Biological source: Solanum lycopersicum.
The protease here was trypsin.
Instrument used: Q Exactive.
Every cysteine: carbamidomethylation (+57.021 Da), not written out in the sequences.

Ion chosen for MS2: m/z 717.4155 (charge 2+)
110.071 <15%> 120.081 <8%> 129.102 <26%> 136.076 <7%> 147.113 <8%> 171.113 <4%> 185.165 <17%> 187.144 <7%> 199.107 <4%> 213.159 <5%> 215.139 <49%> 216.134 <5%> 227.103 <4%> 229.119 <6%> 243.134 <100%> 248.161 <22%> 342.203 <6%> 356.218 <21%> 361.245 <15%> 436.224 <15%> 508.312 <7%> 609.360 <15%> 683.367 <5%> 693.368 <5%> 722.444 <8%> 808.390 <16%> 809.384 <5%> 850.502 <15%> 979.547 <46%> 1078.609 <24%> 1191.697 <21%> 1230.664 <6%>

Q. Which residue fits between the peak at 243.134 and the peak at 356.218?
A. The interval measures 113.084 and matches leucine or isoleucine (L/I), residue mass 113.084.

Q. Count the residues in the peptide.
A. The peptide is 12 residues long.

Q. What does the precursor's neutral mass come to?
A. Evaluating 2 × (m/z − 1.00728) gives 1432.816 Da.

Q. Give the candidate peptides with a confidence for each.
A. IELVEQLTFLTK
Match confidence: 0.99

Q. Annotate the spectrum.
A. y1 at 147.11 | y2 at 248.16 | y3 at 361.25 | y4 at 508.31 | y5 at 609.36 | y6 at 722.44 | y7 at 850.50 | y8 at 979.55 | y9 at 1078.61 | y10 at 1191.70 | b2 at 243.13 | b3 at 356.22 | y1-H2O at 129.10 | a2 at 215.14 | int LV-CO at 185.17 | int LV at 213.16 | int VE at 229.12 | int ELV at 342.20 | immonium F at 120.08